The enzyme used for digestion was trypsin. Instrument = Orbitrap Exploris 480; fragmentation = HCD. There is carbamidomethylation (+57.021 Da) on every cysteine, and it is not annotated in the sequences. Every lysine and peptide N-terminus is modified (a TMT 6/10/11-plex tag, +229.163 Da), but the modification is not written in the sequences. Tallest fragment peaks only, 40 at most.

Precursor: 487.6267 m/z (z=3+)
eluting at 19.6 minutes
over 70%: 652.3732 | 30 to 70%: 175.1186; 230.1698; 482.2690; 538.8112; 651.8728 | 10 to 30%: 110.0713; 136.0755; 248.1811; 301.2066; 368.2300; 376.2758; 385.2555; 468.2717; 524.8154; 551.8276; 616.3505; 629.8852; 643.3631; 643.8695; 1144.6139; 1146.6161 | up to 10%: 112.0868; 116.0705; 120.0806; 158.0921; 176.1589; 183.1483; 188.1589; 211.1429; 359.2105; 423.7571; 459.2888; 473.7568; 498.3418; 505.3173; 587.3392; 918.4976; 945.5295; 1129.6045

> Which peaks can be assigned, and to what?
175.12 y1 +R, 385.26 y3 +PL, 498.34 y4 +L, 551.83 y7++ +CSK, 359.21 b1 +E, 482.27 b4++ +CSK, 538.81 b5++ +L, 587.34 b6++ +P, 643.87 b7++ +L, 158.09 y1-NH3, 368.23 y3-NH3, 945.53 b4-H2O, 473.76 b4-NH3++, 112.09 immonium R-NH3, 230.17 whole tag

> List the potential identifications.
ECSKLPLR, 0.98

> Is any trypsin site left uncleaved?
Cleavage did not occur after K4; the total is 1.